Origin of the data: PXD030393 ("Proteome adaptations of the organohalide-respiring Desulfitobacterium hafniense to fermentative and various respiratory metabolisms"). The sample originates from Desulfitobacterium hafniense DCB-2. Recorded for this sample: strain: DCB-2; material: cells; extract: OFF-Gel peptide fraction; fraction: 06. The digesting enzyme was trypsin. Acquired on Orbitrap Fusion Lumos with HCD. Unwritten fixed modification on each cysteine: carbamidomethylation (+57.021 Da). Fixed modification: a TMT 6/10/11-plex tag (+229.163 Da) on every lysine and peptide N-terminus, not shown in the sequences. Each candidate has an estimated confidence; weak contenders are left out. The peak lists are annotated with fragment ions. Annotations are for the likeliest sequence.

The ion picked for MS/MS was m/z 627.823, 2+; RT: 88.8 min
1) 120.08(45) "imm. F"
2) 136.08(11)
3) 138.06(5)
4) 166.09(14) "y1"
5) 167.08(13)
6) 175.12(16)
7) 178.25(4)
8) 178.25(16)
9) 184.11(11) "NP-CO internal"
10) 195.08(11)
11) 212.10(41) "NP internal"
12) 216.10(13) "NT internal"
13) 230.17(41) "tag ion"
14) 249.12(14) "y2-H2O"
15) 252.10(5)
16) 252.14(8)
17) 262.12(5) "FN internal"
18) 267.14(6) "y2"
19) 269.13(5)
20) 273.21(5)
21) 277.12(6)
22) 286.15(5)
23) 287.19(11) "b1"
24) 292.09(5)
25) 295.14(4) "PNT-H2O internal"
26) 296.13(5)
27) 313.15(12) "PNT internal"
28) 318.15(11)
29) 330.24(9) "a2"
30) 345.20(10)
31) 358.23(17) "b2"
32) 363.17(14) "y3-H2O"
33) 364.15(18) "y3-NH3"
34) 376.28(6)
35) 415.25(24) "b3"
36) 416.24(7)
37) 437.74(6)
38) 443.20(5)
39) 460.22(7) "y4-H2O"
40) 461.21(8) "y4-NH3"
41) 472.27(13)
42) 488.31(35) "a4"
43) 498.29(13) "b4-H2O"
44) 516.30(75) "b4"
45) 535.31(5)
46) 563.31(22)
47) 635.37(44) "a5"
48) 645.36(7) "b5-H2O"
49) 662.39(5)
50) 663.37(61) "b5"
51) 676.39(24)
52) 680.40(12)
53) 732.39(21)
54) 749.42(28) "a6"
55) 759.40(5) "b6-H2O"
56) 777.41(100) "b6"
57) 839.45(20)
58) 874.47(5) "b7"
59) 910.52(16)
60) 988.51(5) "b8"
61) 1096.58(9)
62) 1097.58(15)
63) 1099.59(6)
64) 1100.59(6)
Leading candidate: GAGTFNPNTF
Confidence: 0.99
Next best: none close
PTMs: only the fixed ones | Chemical formula: C54[13C]4H84N13[15N]O17 | Calculated monoisotopic mass: 1253.6243 Da | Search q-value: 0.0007 | From protein: Glycine--tRNA ligase alpha subunit (glyQ, B8FUJ1) | Position in protein: 30-39